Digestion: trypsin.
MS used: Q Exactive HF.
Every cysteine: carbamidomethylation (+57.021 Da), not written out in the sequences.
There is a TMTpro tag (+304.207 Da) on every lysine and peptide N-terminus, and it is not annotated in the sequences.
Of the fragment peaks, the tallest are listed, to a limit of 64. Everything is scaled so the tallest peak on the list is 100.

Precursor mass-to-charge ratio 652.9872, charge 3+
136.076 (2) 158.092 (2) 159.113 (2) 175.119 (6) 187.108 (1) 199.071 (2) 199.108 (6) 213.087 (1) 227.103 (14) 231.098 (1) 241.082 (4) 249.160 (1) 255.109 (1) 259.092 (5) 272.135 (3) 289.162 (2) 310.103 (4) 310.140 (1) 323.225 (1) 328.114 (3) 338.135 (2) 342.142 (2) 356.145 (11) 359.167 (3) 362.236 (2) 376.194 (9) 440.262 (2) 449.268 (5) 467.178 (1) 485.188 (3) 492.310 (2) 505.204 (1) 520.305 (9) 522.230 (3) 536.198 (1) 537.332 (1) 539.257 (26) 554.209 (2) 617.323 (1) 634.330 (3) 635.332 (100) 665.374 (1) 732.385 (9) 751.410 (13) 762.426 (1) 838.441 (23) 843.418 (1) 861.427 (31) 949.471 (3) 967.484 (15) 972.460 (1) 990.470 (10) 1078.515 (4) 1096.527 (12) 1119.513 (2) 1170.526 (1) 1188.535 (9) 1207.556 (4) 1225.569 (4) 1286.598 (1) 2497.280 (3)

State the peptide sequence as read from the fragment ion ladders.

From precursor m/z 652.9872 and charge 3+, the neutral mass comes to 1955.940 Da.

For the y series, read from the C-terminus and start from water plus a proton (19.018):
y1 175.119: +156.101 = R
y2 289.162: +114.043 = N
y3 376.194: +87.032 = S
y4 539.257: +163.063 = Y
y6 751.410: +212.153 = possibly L/I + V
y7 838.441: +87.031 = S
y8 967.484: +129.043 = E
y9 1096.527: +129.043 = E
y10 1225.569: +129.042 = E
Delta mass, final y ion to intact peptide (MH+): 731.38 = a gap of unknown composition

b ions read from the N-terminal end; the starting point is a proton (1.007):
b1 362.236: +361.229 = G with the terminal +304.21
b2 449.268: +87.032 = S
b3 520.305: +71.037 = A
b4 635.332: +115.027 = D
b5 732.385: +97.053 = P
b6 861.427: +129.042 = E
b7 990.470: +129.043 = E
b8 1119.513: +129.043 = E

Result: GSADPEEES{212.153}YSNR, incomplete where a mass is shown.

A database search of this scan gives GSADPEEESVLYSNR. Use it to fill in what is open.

VL weighs 212.152, for the gap of 212.153.
Its calculated mass is 1955.940 Da, and the precursor gives 1955.940.

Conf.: firm
Assigned peaks: 136.076 -> imm. Y, 158.092 -> y1-NH3, 159.113 -> int SV-CO, 175.119 -> y1, 187.108 -> int SV, 199.108 -> int PE-CO, 213.087 -> int DP, 227.103 -> int PE, 231.098 -> int EE-CO, 241.082 -> int EE-H2O, 259.092 -> int EE, 272.135 -> y2-NH3, 289.162 -> y2, 338.135 -> int PEE-H2O, 356.145 -> int PEE, 359.167 -> y3-NH3, 362.236 -> b1, 376.194 -> y3, 449.268 -> b2, 485.188 -> int PEEE, 492.310 -> a3, 520.305 -> b3, 522.230 -> y4-NH3, 539.257 -> y4, 617.323 -> b4-H2O, 634.330 -> y5-H2O, 635.332 -> b4, 732.385 -> b5, 751.410 -> y6, 838.441 -> y7, 843.418 -> b6-H2O, 861.427 -> b6, 949.471 -> y8-H2O, 967.484 -> y8, 972.460 -> b7-H2O, 990.470 -> b7, 1078.515 -> y9-H2O, 1096.527 -> y9, 1119.513 -> b8, 1188.535 -> b9-H2O, 1207.556 -> y10-H2O, 1225.569 -> y10